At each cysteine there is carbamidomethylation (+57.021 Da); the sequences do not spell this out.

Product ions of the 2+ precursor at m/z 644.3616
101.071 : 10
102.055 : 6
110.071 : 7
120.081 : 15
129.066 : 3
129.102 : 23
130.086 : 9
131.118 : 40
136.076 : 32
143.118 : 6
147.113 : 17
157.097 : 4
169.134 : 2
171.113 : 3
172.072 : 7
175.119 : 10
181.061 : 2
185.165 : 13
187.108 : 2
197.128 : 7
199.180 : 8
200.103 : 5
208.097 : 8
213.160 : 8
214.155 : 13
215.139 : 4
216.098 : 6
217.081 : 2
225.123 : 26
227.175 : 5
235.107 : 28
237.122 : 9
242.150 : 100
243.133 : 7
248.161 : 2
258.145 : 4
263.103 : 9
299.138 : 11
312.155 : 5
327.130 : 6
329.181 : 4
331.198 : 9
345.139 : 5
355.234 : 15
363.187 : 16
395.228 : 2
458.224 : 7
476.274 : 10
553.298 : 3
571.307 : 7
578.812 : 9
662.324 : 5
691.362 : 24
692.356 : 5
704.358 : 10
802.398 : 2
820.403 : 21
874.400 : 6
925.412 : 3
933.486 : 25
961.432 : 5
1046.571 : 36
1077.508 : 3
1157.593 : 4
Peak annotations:
mz,ion
242.150,b2
1046.571,y9
225.123,b2-NH3
933.486,y8
691.362,y6
129.102,y1-H2O
820.403,y7
147.113,y1
363.187,y3
355.234,b3
214.155,a2
101.071,Imm-Q
476.274,y4
130.086,y1-NH3
578.812,y10-H2O++
199.180,IL-CO internal
458.224,LESQ internal
243.133,LE internal
327.130,ESQ-H2O internal
216.098,SQ internal
102.055,Imm-E
227.175,IL internal
345.139,ESQ internal
1157.593,y10-NH3
329.181,SQI internal
215.139,LE-CO internal
258.145,y2-H2O
217.081,ES internal
802.398,y7-H2O
What it could be:
#1 IQILESQISEK, probability 0.99
PTMs: none
Calculated monoisotopic mass: 1286.7082 Da
Precursor error: +0.4 ppm
Bonds covered: 7 of 10
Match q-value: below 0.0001
Observed mass: 1286.709 Da

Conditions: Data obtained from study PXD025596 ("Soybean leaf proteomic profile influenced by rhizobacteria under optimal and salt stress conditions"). The biological material was derived from Glycine max. Proteins were subjected to digestion with trypsin. The peptides were measured on Q Exactive HF.